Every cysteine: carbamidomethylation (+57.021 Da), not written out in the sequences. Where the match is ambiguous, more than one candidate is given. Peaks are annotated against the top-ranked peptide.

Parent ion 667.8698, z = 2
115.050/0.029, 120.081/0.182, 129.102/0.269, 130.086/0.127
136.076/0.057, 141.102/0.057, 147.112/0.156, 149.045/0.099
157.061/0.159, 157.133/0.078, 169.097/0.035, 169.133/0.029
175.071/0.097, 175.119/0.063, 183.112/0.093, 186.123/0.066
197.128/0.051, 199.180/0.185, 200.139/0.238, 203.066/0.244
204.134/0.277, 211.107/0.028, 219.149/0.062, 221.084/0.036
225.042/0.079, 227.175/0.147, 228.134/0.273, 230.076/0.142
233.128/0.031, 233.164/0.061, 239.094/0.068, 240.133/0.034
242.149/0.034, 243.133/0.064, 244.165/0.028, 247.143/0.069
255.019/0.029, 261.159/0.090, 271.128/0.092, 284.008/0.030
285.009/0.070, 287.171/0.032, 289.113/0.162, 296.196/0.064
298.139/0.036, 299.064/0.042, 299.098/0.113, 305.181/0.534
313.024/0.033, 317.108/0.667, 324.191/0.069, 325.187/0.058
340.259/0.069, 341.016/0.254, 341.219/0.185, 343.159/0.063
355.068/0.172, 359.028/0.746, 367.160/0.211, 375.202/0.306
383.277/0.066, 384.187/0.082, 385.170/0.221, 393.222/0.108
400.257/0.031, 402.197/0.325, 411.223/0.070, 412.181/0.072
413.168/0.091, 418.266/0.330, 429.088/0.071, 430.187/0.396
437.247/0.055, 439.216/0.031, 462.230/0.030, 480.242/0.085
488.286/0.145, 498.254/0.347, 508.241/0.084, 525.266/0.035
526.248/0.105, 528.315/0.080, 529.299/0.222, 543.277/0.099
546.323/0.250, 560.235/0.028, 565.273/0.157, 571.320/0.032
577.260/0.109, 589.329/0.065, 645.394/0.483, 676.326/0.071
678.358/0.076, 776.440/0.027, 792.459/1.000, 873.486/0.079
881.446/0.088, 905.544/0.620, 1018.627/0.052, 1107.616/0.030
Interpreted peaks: 147.112 [y1+] | 204.134 [y2+] | 305.181 [y3+] | 418.266 [y4+] | 546.323 [y5+] | 645.394 [y6+] | 792.459 [y7+] | 905.544 [y8+] | 1018.627 [y9+] | 203.066 [b2+] | 317.108 [b3+] | 430.187 [b4+] | 543.277 [b5+] | 129.102 [y1-H2O+] | 130.086 [y1-NH3+] | 186.123 [y2-H2O+] | 287.171 [y3-H2O+] | 400.257 [y4-H2O+] | 528.315 [y5-H2O+] | 529.299 [y5-NH3+] | 299.098 [b3-H2O+] | 412.181 [b4-H2O+] | 413.168 [b4-NH3+] | 525.266 [b5-H2O+] | 526.248 [b5-NH3+] | 175.071 [a2+] | 289.113 [a3+] | 402.197 [a4+] | 199.180 [int(LL-CO)] | 200.139 [int(NL-CO)] | 219.149 [int(FV-CO)] | 227.175 [int(LL)] | 228.134 [int(NL)] | 230.076 [int(DN)] | 233.164 [int(LF-CO)] | 242.149 [int(QI)] | 247.143 [int(FV)] | 261.159 [int(LF)] | 341.219 [int(NLL)] | 343.159 [int(DNL)] | 375.202 [int(FVQ)] | 488.286 [int(NLLF)] | 120.081 [imm(F)]
Rank 1: SDNLLFVQITGK
Confidence in the match: secure, 99%
Mods: none
Precursor error: +0.7 ppm
Species: Homo sapiens
Measured neutral mass: 1333.725 Da
Residues the ladder does not order: S1-D2

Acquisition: Derived from Homo sapiens. Note that fragmentation was by HCD.